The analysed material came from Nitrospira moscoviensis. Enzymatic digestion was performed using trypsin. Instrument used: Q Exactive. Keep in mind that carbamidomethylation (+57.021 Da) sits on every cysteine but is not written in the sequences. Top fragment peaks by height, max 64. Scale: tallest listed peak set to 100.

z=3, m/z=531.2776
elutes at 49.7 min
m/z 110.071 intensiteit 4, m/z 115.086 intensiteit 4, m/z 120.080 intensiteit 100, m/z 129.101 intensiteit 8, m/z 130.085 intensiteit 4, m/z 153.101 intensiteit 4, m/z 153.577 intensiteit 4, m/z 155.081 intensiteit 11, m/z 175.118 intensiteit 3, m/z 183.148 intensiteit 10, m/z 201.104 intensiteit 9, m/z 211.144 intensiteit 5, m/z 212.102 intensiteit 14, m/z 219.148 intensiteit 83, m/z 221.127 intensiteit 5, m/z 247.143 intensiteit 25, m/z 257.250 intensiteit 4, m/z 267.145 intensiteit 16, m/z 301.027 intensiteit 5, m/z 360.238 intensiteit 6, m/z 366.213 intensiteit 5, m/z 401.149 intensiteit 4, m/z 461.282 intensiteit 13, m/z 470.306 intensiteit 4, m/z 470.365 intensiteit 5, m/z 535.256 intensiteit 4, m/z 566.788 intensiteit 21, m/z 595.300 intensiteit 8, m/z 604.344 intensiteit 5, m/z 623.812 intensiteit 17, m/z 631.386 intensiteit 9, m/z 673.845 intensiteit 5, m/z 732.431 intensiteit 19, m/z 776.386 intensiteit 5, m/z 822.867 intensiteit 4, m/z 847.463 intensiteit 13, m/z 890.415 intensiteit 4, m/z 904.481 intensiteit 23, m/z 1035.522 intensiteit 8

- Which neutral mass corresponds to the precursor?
  First m/z − 1.00728, then × 3: 1590.811 Da.

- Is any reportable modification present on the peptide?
  Negative.

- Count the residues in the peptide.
  Residues: 16.

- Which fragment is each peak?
  120.080  immonium F
129.101  y1-H2O
130.085  y1-NH3
155.081  int(GP)
212.102  int(GGP)
219.148  a2
247.143  b2
360.238  y3
401.149  int(PMGD)
461.282  y4
566.788  y11 2+
595.300  y12 2+
623.812  y13 2+
631.386  y6
732.431  y7
847.463  y8
904.481  y9
1035.522  y10

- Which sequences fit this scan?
  FVVGGPMGDTGLTGRK
Conf.: confident